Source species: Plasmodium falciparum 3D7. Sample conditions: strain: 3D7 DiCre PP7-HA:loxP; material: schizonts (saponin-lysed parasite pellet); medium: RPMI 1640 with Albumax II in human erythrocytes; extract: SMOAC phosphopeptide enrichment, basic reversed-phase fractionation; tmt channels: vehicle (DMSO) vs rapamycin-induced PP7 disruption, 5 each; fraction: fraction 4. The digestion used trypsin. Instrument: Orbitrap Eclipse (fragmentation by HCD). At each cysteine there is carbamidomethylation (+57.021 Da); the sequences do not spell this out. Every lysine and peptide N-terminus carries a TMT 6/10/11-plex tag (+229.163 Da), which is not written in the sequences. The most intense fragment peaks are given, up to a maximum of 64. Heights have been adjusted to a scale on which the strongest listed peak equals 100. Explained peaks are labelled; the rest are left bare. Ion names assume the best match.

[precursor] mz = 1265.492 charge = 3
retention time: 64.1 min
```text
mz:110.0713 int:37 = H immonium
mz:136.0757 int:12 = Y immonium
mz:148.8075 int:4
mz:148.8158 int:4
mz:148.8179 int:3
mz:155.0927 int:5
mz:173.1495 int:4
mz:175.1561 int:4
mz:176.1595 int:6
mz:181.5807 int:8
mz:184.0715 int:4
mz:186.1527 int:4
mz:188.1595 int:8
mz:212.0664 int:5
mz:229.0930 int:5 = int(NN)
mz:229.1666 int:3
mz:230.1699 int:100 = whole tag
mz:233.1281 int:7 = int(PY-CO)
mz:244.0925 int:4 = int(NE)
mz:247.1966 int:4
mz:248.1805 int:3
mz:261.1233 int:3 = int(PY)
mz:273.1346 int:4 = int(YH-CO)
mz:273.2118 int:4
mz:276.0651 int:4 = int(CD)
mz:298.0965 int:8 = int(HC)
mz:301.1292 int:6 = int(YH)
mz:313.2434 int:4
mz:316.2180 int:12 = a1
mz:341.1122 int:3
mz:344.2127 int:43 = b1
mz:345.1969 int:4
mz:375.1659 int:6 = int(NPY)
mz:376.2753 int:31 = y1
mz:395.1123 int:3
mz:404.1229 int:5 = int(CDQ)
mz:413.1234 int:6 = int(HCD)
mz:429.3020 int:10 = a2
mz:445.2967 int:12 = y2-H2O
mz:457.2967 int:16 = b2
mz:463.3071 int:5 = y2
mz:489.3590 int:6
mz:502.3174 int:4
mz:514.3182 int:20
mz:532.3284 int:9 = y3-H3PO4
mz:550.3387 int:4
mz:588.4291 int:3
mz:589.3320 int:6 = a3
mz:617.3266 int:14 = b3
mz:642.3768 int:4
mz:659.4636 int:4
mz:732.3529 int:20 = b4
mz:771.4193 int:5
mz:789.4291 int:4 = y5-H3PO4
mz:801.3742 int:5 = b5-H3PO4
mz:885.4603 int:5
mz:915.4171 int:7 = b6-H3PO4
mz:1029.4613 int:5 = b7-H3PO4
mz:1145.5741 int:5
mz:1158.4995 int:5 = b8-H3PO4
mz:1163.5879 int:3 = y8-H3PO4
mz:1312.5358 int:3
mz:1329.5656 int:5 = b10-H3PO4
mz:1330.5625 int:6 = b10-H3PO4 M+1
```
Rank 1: NLCDS[+79.9663]NNEGNYHCDQECNPYNEQS[+79.9663]SK
Assignment confidence: 60%
Runners-up: NLCDS[+79.9663]NNEGNYHCDQECNPYNEQSS[+79.9663]K (25%); NLCDS[+79.9663]NNEGNY[+79.9663]HCDQECNPYNEQSSK (10%)
Precursor neutral mass: 3793.454 Da